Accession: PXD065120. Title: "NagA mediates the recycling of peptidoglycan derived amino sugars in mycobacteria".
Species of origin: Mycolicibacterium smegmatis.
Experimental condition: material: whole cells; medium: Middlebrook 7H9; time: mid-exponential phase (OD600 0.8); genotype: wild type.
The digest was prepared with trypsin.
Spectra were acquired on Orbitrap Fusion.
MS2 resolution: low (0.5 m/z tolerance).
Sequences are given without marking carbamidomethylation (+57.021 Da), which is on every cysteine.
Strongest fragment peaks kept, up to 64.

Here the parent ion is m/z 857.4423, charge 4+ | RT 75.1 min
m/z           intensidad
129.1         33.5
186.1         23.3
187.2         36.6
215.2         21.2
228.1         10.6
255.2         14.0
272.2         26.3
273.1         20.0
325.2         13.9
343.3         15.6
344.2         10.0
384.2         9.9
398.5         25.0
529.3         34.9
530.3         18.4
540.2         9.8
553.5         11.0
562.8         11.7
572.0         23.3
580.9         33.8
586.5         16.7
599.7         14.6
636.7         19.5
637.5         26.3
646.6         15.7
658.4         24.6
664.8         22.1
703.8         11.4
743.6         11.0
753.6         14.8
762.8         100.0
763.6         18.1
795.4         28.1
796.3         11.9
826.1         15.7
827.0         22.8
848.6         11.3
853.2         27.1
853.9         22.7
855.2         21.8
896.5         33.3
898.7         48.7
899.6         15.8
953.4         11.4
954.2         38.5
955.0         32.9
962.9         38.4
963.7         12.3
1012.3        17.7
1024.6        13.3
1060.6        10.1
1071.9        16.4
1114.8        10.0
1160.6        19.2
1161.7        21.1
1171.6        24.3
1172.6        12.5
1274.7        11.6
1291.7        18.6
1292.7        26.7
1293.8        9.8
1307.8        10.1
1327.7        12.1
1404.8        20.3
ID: TLTTLREDETMLVQSGKPVGVFQTHEWAPR
Confidence: very high
Modified residues: none; Chemical formula: C151H240N42O47S; Monoisotopic mass: 3425.7402 Da; Precursor mass error: -0.0 ppm; Backbone bonds with an ion: 16 of 29; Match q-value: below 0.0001; Source protein: Urocanate hydratase (hutU, A0QRN3); Location: 66-95; Residues whose order the peaks leave open: T1-L2, T3-T10, S15-K17, P18-V19, G20-V21, P29-R30
Ion assignments: y2+ = 272.2, y3+ = 343.3, y4+ = 529.3, y5+ = 658.4, y6+ = 795.4, y7+ = 896.5, y8+ = 1024.6, y9+ = 1171.6, y9++ = 586.5, y11+ = 1327.7, y13++ = 762.8, y16++ = 898.7, y16+++ = 599.7, y17++ = 962.9, y18++ = 1012.3, y28+++ = 1071.9, b2+ = 215.2, b10+ = 1160.6, b10++ = 580.9, b11+ = 1291.7, b11++ = 646.6, b12+ = 1404.8, y2-NH3+ = 255.2, y3-H2O+ = 325.2, b11-NH3+ = 1274.7, b24-H2O++ = 1307.8, a2+ = 187.2, precursor-H2O++++ = 853.2, y6+ iso1 = 796.3, y9+ iso1 = 1172.6